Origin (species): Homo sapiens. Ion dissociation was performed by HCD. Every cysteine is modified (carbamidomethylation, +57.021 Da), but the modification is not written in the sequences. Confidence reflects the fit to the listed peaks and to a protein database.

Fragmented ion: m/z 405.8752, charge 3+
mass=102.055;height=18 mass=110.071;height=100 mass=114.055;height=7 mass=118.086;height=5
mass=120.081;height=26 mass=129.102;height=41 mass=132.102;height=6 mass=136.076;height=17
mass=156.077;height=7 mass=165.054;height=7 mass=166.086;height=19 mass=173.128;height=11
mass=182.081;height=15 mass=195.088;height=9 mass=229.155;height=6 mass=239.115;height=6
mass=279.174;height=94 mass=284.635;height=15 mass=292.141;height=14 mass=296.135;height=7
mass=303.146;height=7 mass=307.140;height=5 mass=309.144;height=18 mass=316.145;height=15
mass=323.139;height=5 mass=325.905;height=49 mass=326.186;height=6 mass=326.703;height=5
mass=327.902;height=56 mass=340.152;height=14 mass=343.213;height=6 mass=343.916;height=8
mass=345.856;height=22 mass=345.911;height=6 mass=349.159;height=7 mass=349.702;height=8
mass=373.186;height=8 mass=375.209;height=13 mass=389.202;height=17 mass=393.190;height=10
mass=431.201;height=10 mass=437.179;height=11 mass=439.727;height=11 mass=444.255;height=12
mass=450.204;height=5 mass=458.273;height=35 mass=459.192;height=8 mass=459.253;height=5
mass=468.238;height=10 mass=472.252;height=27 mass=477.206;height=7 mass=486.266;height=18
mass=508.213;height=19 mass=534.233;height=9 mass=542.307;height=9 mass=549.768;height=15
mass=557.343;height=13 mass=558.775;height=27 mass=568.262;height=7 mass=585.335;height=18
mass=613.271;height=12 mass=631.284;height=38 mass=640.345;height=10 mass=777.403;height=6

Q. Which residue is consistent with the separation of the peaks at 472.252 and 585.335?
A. The observed gap, 113.083, agrees with the residue mass of leucine or isoleucine (L/I), 113.084.

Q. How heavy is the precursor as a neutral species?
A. Neutral mass: 1214.604 Da; formula: (m/z − 1.00728) × 3.

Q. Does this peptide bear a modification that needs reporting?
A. Negative.

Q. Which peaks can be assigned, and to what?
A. 102.055 = imm(E) | 110.071 = imm(H) | 136.076 = imm(Y) | 182.081 = y_1+ | 292.141 = int(PGH) | 296.135 = int(GHT) | 307.140 = y_6-H2O++ | 316.145 = y_6++ | 326.186 = b_3-NH3+ | 340.152 = y_3+ | 343.213 = b_3+ | 373.186 = int(SRE) | 393.190 = int(PGHT) | 444.255 = a_4+ | 472.252 = b_4+ | 477.206 = y_4+ | 486.266 = int(SREL) | 534.233 = y_5+ | 549.768 = y_10-H2O++ | 557.343 = a_5+ | 558.775 = y_10++ | 585.335 = b_5+ | 613.271 = y_6-H2O+ | 631.284 = y_6+

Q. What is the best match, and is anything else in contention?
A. VSRELPGHTGY
How sure: very strong

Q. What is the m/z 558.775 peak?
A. The m/z 558.775 peak is y_10++, meaning the last 10 residues (SRELPGHTGY), charge 2+.

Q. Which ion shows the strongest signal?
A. Peak m/z 110.071 -> imm(H): the immonium ion of histidine.

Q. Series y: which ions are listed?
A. y1, y3, y4, y5, y6 and y10.